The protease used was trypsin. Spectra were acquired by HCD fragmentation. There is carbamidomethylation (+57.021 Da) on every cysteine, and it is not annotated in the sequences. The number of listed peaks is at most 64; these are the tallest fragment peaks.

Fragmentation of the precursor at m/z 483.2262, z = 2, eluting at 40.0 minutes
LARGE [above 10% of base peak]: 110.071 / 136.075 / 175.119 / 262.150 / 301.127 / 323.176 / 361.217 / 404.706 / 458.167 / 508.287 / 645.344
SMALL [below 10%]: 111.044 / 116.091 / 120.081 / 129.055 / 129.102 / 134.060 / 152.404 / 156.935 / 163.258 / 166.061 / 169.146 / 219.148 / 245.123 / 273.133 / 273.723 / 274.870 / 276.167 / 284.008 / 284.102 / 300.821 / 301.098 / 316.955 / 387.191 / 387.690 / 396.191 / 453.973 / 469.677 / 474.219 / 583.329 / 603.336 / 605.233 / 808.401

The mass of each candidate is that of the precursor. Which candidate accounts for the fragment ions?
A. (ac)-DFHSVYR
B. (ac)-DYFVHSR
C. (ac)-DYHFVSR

Candidate C.

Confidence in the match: very high, 99%
Identified fragments: 175.119 -> y1, 262.150 -> y2, 361.217 -> y3, 508.287 -> y4, 645.344 -> y5, 323.176 -> y5(2+), 808.401 -> y6, 404.706 -> y6(2+), 458.167 -> b3, 605.233 -> b4, 245.123 -> y2-NH3, 396.191 -> y6-NH3(2+), 474.219 -> precursor-H2O(2+), 273.133 -> int. YH-CO, 301.127 -> int. YH, 110.071 -> immonium H, 120.081 -> immonium F, 136.075 -> immonium Y